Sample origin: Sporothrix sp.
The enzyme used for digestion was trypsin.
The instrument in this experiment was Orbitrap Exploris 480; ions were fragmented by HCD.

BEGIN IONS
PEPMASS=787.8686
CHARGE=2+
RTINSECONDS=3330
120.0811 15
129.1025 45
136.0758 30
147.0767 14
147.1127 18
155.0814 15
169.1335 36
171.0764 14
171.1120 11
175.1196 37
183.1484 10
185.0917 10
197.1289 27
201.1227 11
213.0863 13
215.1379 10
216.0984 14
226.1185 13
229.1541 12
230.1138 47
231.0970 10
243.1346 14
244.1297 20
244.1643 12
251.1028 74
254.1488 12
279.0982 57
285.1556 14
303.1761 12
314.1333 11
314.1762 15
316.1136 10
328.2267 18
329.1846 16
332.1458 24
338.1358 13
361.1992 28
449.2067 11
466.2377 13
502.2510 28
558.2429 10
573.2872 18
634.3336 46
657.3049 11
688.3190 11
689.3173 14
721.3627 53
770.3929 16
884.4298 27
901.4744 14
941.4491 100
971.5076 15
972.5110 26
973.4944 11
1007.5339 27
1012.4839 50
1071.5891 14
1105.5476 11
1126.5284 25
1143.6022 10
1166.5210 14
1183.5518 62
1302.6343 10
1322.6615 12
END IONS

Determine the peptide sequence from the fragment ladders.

Precursor neutral mass is 1573.723 Da (m/z 787.8686, charge state 2+).

From the C-terminus, the y series, with water plus one proton (19.018) as its origin:
y1 175.1196: +156.1018 = R
y ion 303.1761: +128.0565 = a gap that could be Q, or A + G
y ion 466.2377: +163.0616 = Y
y ion 634.3336: +168.0959 = a gap that could be A + P
y ion 721.3627: +87.0291 = S
y ion 884.4298: +163.0671 = Y
y ion 941.4491: +57.0193 = G
y ion 1012.4839: +71.0348 = A
y ion 1126.5284: +114.0445 = N
y ion 1183.5518: +57.0234 = G
Delta (MH+ - last y): 391.18 = a gap (residues unknown)

The b-ion series, read from the N-terminus, with a start of 1.007 (one proton):
b2 279.0982: +278.0909 = a gap that could be D + Y, or F + M, or M + M(+15.99)
b4 449.2067: +170.1085 = a gap that could be A + V, or G + L/I

Across the two ladders, b 279.0982 to the complement of y 1183.5518: 113.09 = L/I

Putting the steps together: {278.0909}LGNAGYS{168.0959}Y{128.0565}R. This is not a full sequence. L = Leu or Ile.

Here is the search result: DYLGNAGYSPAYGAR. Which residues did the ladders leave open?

- DY: calculated 278.090, observed 278.0909
- PA: calculated 168.090, observed 168.0959
- GA: calculated 128.059, observed 128.0565
Calculated mass 1573.716 Da; observed 1573.723 Da.

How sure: 99%
Ion assignments:
mz,ion
136.0758,immonium Y
171.1120,int. LG
175.1196,y1
185.0917,int. SP
251.1028,a2
279.0982,b2
285.1556,int. LGN
303.1761,y3
449.2067,b4
466.2377,y4
634.3336,y6
721.3627,y7
884.4298,y8
941.4491,y9
1012.4839,y10
1126.5284,y11
1166.5210,y12-NH3
1183.5518,y12